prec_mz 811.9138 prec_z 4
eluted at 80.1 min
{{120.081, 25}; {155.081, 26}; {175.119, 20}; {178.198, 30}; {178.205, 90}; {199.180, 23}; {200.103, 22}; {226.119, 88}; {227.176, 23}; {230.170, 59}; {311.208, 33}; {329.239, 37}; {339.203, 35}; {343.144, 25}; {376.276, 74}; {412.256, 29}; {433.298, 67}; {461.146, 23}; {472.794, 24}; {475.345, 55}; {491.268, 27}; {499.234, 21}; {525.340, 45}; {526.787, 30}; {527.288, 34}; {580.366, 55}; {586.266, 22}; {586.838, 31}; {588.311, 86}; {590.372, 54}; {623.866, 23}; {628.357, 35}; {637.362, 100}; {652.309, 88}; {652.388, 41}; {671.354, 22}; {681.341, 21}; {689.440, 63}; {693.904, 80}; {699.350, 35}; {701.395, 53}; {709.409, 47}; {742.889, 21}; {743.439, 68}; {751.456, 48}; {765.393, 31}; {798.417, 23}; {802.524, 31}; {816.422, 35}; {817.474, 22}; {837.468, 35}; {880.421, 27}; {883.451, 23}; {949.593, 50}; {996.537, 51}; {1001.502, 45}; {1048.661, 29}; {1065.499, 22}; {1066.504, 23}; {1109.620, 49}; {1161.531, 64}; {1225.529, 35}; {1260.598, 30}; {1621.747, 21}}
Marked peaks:
175.119 → y1+ +R
652.309 → y6+
765.393 → y7+ +I
880.421 → y8+ +D
1065.499 → y11+ +GGA
1225.529 → y12+ +C(cam)
227.176 → b2+ +II
525.340 → b5+ +AQV
996.537 → b9+
1109.620 → b10+ +L
588.311 → y6-CH4SO+
701.395 → y7-CH4SO+
816.422 → y8-CH4SO+
1001.502 → y11-CH4SO+
1161.531 → y12-CH4SO+
1260.598 → y13-CH4SO+
199.180 → a2+
1066.504 → y11+ 13C
Putative peptide: IIAQVLEDNLLPGAIC(cam)SLVC(cam)GGADIGTTM(ox)AR - 90%
Modified residues: carbamidomethylation on C16, carbamidomethylation on C20 and oxidation on M29
Elemental formula: C137H234N38O46S3
Calculated monoisotopic mass: 3243.6302 Da
Matched intensity: 29%
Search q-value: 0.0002
Protein match: Alpha-aminoadipic semialdehyde dehydrogenase (Aldh7a1, Q9DBF1)
Position in protein: 233-263
Measured neutral mass: 3243.626 Da
Order not shown by the fragments: A3-V5, L6-N9, L11-V19, G21-A23, G26-A30

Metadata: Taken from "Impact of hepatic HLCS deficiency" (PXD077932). Organism(s): Mus musculus. Conditions of this sample: run type: fraction series; material: liver; genotype: Hlcs floxed; time: 24 h fasted; tmt mix: eGFP-injected control and iCre-injected Hlcs liver knockout; fraction: 10. The digestion used trypsin. Recorded with HCD fragmentation (instrument: Orbitrap Fusion Lumos).